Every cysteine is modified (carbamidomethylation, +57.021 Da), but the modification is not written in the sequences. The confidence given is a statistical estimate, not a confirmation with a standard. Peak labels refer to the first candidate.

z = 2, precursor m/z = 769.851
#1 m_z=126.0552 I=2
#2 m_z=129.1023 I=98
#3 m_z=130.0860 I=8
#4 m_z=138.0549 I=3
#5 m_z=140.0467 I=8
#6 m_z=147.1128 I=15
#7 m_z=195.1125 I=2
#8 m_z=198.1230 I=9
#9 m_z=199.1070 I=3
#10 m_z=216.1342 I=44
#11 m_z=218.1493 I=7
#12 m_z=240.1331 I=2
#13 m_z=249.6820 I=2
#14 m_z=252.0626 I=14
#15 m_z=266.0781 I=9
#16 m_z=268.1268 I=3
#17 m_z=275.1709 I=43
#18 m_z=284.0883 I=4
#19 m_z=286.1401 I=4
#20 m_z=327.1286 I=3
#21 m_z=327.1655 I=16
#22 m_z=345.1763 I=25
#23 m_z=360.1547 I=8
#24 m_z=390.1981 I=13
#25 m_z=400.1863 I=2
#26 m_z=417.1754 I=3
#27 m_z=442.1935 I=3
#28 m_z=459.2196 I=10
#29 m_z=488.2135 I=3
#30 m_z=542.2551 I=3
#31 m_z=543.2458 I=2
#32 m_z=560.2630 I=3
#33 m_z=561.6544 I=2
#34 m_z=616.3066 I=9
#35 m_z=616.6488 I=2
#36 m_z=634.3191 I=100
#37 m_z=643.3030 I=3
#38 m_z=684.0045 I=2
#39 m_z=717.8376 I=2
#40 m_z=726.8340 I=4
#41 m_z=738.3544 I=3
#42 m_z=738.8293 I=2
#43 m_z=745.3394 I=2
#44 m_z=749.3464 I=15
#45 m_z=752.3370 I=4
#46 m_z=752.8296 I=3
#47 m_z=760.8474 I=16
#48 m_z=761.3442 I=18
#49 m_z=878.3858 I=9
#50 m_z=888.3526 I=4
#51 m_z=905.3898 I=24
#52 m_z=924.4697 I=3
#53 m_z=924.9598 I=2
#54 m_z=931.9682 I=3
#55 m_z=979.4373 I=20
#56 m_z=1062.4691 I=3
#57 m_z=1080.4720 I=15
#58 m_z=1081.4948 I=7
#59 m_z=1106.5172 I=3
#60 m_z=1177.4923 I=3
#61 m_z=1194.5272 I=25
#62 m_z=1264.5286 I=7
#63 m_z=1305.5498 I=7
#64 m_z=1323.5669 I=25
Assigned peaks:
- 147.1128: y1
- 218.1493: y2
- 275.1709: y3
- 390.1981: y4
- 634.3191: y6
- 749.3464: y7
- 878.3858: y8
- 979.4373: y9
- 1194.5272: y11
- 1323.5669: y12
- 216.1342: b2
- 345.1763: b3
- 459.2196: b4
- 560.2630: b5
- 905.3898: b8
- 1264.5286: b11
- 129.1023: y1-H2O
- 130.0860: y1-NH3
- 616.3066: y6-H2O
- 1062.4691: y10-H2O
- 1177.4923: y11-NH3
- 1305.5498: y12-H2O
- 198.1230: b2-H2O
- 199.1070: b2-NH3
- 327.1655: b3-H2O
- 442.1935: b4-NH3
- 542.2551: b5-H2O
- 543.2458: b5-NH3
- 643.3030: b6-H2O
- 888.3526: b8-NH3
- 760.8474: precursor-H2O^2
- 761.3442: precursor-NH3^2
- 360.1547: int. DPF
- 417.1754: int. PFDG
- 488.2135: int. PFDGA
Putative peptide: SKENTTEDPFDGAK 99%
PTMs: none; Calculated monoisotopic mass: 1537.6896 Da; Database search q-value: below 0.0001; Order not shown by the fragments: S1-K2, P9-F10

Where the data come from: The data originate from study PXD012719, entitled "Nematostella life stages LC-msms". The biological material was derived from Nematostella vectensis. Enzyme used for proteolysis: trypsin. Tandem mass spectra were obtained on Q Exactive by means of HCD fragmentation.